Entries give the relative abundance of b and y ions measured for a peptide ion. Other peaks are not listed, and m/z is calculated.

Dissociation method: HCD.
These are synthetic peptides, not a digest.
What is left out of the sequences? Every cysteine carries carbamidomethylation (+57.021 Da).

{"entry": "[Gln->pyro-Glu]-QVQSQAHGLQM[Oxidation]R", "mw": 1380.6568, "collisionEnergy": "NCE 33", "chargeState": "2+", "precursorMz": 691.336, "peak_mz": [175.119, 211.108, 322.154, 339.166, 379.192, 414.711, 426.198, 450.213, 478.740, 522.256, 554.257, 563.297, 586.285, 620.318, 625.294, 757.377, 762.353, 819.374, 828.414, 932.458, 956.473, 1043.505, 1060.517, 1207.552], "intensity": [16.0, 16.0, 8.0, 100.0, 25.0, 8.0, 36.0, 19.0, 6.0, 24.0, 21.0, 9.0, 10.0, 70.0, 33.0, 58.0, 30.0, 15.0, 40.0, 16.0, 11.0, 17.0, 11.0, 3.0], "label": ["y1", "b2", "y2", "b3", "y6^2", "y7^2", "b4", "y3", "y8^2", "y9^2", "b5", "y4", "y10^2", "y5", "b6", "y6", "b7", "b8", "y7", "b9", "y8", "y9", "b10", "b11"]}

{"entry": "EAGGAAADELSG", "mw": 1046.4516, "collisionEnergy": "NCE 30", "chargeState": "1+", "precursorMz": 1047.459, "peak_mz": [258.108, 386.167, 457.204, 528.241, 643.268, 772.311], "intensity": [22.4, 65.3, 100.0, 42.8, 44.9, 69.4], "label": ["b3", "b5", "b6", "b7", "b8", "b9"]}

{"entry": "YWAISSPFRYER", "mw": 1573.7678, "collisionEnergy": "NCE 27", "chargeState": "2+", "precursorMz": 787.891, "peak_mz": [175.119, 304.162, 350.150, 421.187, 434.227, 467.225, 477.743, 521.259, 534.271, 577.801, 613.320, 621.303, 706.359, 708.335, 867.447, 954.479, 1041.511, 1108.557, 1154.595, 1271.621, 1400.663], "intensity": [100.0, 2.9, 60.0, 61.4, 4.3, 10.0, 7.1, 5.7, 8.6, 8.6, 11.4, 2.9, 15.7, 2.9, 14.3, 4.3, 15.7, 5.7, 5.7, 2.9, 55.7], "label": ["y1", "y2", "b2", "b3", "y6^2", "y3", "y7^2", "y8^2", "b4", "y9^2", "y10^2", "b5", "y11^2", "b6", "y6", "y7", "y8", "b9", "y9", "b10", "b11"]}

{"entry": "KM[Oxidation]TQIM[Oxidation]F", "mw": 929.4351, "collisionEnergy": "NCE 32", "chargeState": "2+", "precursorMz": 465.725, "peak_mz": [166.086, 253.126, 276.138, 309.668, 313.122, 377.185, 426.206, 505.244, 618.328, 765.363], "intensity": [52.0, 8.0, 8.0, 6.0, 37.0, 3.0, 3.0, 84.0, 100.0, 12.0], "label": ["y1", "b4^2", "b2", "b5^2", "y2", "b3", "y3", "b4", "b5", "b6"]}

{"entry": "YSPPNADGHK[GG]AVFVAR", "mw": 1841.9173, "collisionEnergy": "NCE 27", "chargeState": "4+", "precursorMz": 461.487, "peak_mz": [175.119, 246.156, 246.650, 251.103, 345.224, 348.155, 445.208, 492.293, 499.264, 521.301, 531.615, 549.812, 559.251, 560.625, 591.361, 607.325, 642.844, 662.398, 699.865, 748.392, 904.536], "intensity": [5.0, 16.0, 3.0, 19.0, 24.0, 1.0, 4.0, 37.0, 17.0, 4.0, 100.0, 10.0, 3.0, 3.0, 11.0, 12.0, 11.0, 16.0, 8.0, 33.0, 6.0], "label": ["y1", "y2", "y4^2", "b2", "y3", "b3", "b4", "y4", "y13^3", "y8^2", "y14^3", "y9^2", "b5", "y15^3", "y5", "y10^2", "y11^2", "y6", "y12^2", "y13^2", "y7"]}

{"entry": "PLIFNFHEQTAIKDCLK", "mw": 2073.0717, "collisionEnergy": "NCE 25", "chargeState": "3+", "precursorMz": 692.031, "peak_mz": [147.113, 211.144, 324.228, 420.228, 535.254, 603.313, 614.311, 649.830, 663.349, 671.843, 745.377, 776.433, 802.398, 827.933, 847.471, 875.933, 932.475, 948.518, 989.017, 998.509], "intensity": [5.4, 35.1, 8.1, 2.7, 2.7, 2.7, 5.4, 2.7, 8.1, 5.4, 8.1, 2.7, 16.2, 2.7, 5.4, 70.3, 100.0, 2.7, 24.3, 2.7], "label": ["y1", "b2", "b3", "y3", "y4", "y10^2", "b10^2", "b11^2", "y5", "y11^2", "y12^2", "y6", "y13^2", "b14^2", "y7", "y14^2", "y15^2", "y8", "y16^2", "b8"]}

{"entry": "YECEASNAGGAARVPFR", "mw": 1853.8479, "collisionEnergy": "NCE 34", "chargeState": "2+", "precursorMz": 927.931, "peak_mz": [175.119, 293.113, 419.240, 453.144, 465.767, 501.286, 518.309, 558.307, 582.186, 601.823, 637.342, 653.224, 701.863, 781.878, 846.400, 930.527, 1001.564, 1115.607, 1202.639, 1273.676, 1337.554, 1436.622, 1680.744], "intensity": [98.0, 46.0, 100.0, 44.0, 9.0, 19.0, 35.0, 9.0, 18.0, 13.0, 86.0, 11.0, 14.0, 92.0, 15.0, 12.0, 13.0, 12.0, 9.0, 12.0, 26.0, 16.0, 14.0], "label": ["y1", "b2", "y3", "b3", "y9^2", "y10^2", "y4", "y11^2", "b4", "y12^2", "y13^2", "b5", "y14^2", "y15^2", "y16^2", "y9", "y10", "y11", "y12", "y13", "b13", "b14", "b16"]}

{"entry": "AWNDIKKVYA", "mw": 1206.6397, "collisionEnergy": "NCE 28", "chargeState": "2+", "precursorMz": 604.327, "peak_mz": [253.118, 258.124, 352.187, 372.167, 418.747, 475.769, 478.272, 480.282, 487.194, 559.803, 568.809, 600.278, 608.377, 721.461, 728.373, 836.488, 856.468, 950.531, 955.536], "intensity": [95.0, 100.0, 5.0, 12.0, 4.0, 51.0, 23.0, 24.0, 30.0, 90.0, 77.0, 12.0, 30.0, 15.0, 3.0, 20.0, 18.0, 64.0, 60.0], "label": ["y2", "b2", "y3", "b3", "y7^2", "y8^2", "b8^2", "y4", "b4", "b9^2", "y9^2", "b5", "y5", "y6", "b6", "y7", "b7", "y8", "b8"]}

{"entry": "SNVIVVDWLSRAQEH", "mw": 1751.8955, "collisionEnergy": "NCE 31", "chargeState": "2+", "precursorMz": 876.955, "peak_mz": [156.077, 202.082, 285.119, 301.151, 413.178, 414.235, 484.215, 513.303, 513.759, 571.273, 612.372, 620.807, 640.316, 670.341, 726.883, 727.348, 776.418, 840.432, 913.478, 1026.512, 1141.538, 1240.607, 1269.695, 1339.675, 1452.759, 1468.791, 1597.833], "intensity": [32.0, 60.0, 9.0, 100.0, 3.0, 43.0, 5.0, 20.0, 2.0, 1.0, 3.0, 4.0, 5.0, 8.0, 8.0, 19.0, 3.0, 11.0, 2.0, 20.0, 27.0, 30.0, 3.0, 25.0, 7.0, 4.0, 6.0], "label": ["y1", "b2", "y2", "b3", "y3", "b4", "y4", "b5", "y8^2", "y9^2", "b6", "y10^2", "y5", "y11^2", "y12^2", "y6", "y13^2", "y7", "b8", "y8", "y9", "y10", "b11", "y11", "y12", "b13", "b14"]}

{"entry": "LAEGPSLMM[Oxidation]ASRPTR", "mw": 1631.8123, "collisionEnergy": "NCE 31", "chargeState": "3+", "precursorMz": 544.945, "peak_mz": [175.119, 185.128, 314.171, 371.193, 373.219, 417.716, 483.236, 539.778, 583.294, 631.821, 660.332, 724.853, 760.371], "intensity": [5.0, 48.0, 6.0, 2.0, 5.0, 2.0, 22.0, 13.0, 15.0, 47.0, 96.0, 100.0, 55.0], "label": ["y1", "b2", "b3", "b4", "y3", "y7^2", "y8^2", "y9^2", "y10^2", "y11^2", "y12^2", "y13^2", "y14^2"]}

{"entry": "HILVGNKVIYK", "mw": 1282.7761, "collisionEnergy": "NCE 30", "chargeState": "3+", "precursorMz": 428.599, "peak_mz": [147.113, 251.150, 261.668, 310.176, 325.715, 364.234, 381.735, 382.737, 411.248, 423.260, 431.269, 460.782, 463.303, 487.811, 517.324, 520.324, 522.329, 569.343, 573.866, 634.367, 650.424, 762.462, 764.466, 821.488, 861.531, 920.556], "intensity": [65.0, 100.0, 2.0, 89.0, 7.0, 61.0, 6.0, 4.0, 9.0, 78.0, 35.0, 11.0, 32.0, 13.0, 18.0, 25.0, 49.0, 3.0, 7.0, 23.0, 11.0, 13.0, 5.0, 22.0, 2.0, 11.0], "label": ["y1", "b2", "y4^2", "y2", "y5^2", "b3", "b7^2", "y6^2", "y7^2", "y3", "b8^2", "y8^2", "b4", "b9^2", "y9^2", "b5", "y4", "b10^2", "y10^2", "b6", "y5", "b7", "y6", "y7", "b8", "y8"]}

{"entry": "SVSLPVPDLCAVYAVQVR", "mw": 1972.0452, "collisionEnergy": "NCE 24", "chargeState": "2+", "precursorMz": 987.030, "peak_mz": [175.119, 187.108, 274.140, 274.187, 387.224, 402.246, 484.277, 501.314, 572.352, 583.345, 695.861, 735.415, 745.395, 793.922, 834.483, 850.464, 893.980, 905.520, 908.509, 1065.551, 1178.635, 1238.645, 1293.662, 1390.715, 1489.783, 1586.836], "intensity": [4.0, 16.0, 37.0, 3.0, 18.0, 13.0, 12.0, 6.0, 9.0, 21.0, 65.0, 16.0, 1.0, 89.0, 5.0, 17.0, 6.0, 7.0, 2.0, 10.0, 5.0, 1.0, 3.0, 100.0, 5.0, 64.0], "label": ["y1", "b2", "b3", "y2", "b4", "y3", "b5", "y4", "y5", "b6", "y12^2", "y6", "y13^2", "y14^2", "y7", "y15^2", "y16^2", "y8", "b9", "y9", "y10", "b12", "y11", "y12", "y13", "y14"]}